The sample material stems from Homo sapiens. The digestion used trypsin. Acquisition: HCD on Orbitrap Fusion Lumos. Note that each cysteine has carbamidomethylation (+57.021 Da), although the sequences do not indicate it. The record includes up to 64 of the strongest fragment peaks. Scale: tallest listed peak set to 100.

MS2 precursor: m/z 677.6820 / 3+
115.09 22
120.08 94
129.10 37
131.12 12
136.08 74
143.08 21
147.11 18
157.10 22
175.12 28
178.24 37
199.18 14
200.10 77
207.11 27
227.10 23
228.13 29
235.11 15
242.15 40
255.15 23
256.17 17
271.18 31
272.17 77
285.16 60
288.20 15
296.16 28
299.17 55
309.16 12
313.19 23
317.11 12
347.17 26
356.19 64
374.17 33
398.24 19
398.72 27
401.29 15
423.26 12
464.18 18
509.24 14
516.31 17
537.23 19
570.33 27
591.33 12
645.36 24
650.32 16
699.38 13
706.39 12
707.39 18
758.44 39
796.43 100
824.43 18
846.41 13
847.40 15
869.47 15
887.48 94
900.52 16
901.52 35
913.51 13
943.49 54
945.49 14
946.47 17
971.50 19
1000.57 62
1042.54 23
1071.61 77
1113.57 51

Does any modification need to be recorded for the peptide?
Yes, this peptide has carbamylation on the N-terminus.

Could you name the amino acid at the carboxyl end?
Lysine [K].

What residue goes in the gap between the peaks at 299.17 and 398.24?
The residue matching the gap of 99.07 is valine (V), residue mass 99.07.

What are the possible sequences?
[+43.0058]-VGVVQFSNDVFPEFYLK (highly likely)

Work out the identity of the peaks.
a1 at 115.09, imm. F at 120.08, y1-H2O at 129.10, imm. Y at 136.08, b1 at 143.08, y1 at 147.11, b2 at 200.10, int. GVV at 256.17, a3 at 271.18, b3 at 299.17, int. SND at 317.11, int. FPE at 374.17, b4 at 398.24, y6++ at 398.72, y3 at 423.26, int. FSND at 464.18, int. PEFY at 537.23, y4 at 570.33, int. PEFYL at 650.32, y5 at 699.38, y6 at 796.43, y7 at 943.49

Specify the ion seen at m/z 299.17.
That peak, m/z 299.17, is b3: the first 3 residues (VGV), charge 1+.

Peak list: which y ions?
y1, y3, y4, y5, y6 and y7.

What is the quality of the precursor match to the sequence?
By calculation the m/z is 677.6789, which means an error of +4.5 ppm.